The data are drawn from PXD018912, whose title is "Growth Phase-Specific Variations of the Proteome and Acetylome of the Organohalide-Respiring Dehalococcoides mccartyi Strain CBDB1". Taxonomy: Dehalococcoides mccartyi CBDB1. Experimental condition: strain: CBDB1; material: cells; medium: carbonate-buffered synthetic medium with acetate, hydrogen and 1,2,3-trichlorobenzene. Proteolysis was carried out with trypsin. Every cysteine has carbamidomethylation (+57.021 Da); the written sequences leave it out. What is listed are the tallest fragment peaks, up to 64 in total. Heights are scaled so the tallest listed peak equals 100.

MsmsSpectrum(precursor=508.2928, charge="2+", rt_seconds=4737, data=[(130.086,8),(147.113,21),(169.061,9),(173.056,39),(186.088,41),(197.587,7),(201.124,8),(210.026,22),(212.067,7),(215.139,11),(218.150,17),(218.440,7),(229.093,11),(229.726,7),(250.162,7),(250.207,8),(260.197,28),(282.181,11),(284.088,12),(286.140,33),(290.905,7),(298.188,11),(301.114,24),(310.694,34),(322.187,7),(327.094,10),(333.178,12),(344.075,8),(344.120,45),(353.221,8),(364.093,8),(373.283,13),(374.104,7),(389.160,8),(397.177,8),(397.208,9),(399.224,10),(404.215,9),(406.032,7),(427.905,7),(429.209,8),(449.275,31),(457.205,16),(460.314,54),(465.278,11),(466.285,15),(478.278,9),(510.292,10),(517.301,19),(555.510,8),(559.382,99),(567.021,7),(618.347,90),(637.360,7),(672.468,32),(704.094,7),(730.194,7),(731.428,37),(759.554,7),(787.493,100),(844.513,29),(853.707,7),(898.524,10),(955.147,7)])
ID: [+43.0058]-GQDIVSIIK
Match probability: 0.85
Alternatives: none close
PTMs: carbamylation on the N-terminus | Calculated monoisotopic mass: 1014.5710 Da | Cleavages seen: 7 of 8 | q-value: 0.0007 | Protein: ATP synthase subunit alpha (atpA, Q3ZZT9) | Protein positions: 5-13 | Observed mass: 1014.571 Da
Identified fragments:
  147.113 y1
  260.197 y2
  373.283 y3
  460.314 y4
  559.382 y5
  672.468 y6
  787.493 y7
  229.093 b2
  344.120 b3
  457.205 b4
  130.086 y1-NH3
  898.524 y8-NH3
  449.275 y8-H2O 2+
  212.067 b2-NH3
  327.094 b3-NH3
  429.209 a4
  201.124 SI internal